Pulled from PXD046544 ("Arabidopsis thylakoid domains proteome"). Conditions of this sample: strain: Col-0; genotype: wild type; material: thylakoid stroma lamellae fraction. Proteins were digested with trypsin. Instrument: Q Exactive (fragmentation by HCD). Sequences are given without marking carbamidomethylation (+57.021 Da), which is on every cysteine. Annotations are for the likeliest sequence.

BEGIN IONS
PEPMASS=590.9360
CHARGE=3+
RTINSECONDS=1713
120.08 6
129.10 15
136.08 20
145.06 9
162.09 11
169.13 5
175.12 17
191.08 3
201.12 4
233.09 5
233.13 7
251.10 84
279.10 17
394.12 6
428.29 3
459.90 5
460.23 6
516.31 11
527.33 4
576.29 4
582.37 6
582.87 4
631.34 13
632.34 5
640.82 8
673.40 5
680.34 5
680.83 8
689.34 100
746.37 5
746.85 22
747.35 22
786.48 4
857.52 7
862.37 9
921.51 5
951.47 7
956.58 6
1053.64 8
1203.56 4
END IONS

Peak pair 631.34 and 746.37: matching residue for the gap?
It works out to 115.03, which fits asparagine (N) with deamidation (residue mass 115.03).

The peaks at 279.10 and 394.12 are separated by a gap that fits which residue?
gap=115.02; residue=aspartate (D); residue mass=115.03

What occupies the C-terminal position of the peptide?
R, arginine.

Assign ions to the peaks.
- y1+, 175.12
- y4+, 516.31
- y5+, 631.34
- y6+, 746.37
- y10++, 640.82
- y11++, 689.34
- y11+++, 459.90
- y12++, 746.85
- b2+, 279.10
- b3+, 394.12
- b7+, 862.37
- y11-H2O++, 680.34
- y11-NH3++, 680.83
- a2+, 251.10
- Y immonium, 136.08
- y11+++ M+1, 460.23
- y12++ M+1, 747.35

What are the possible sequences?
#1 DYDPTNRYN[Deamidated]DLLDR, 98%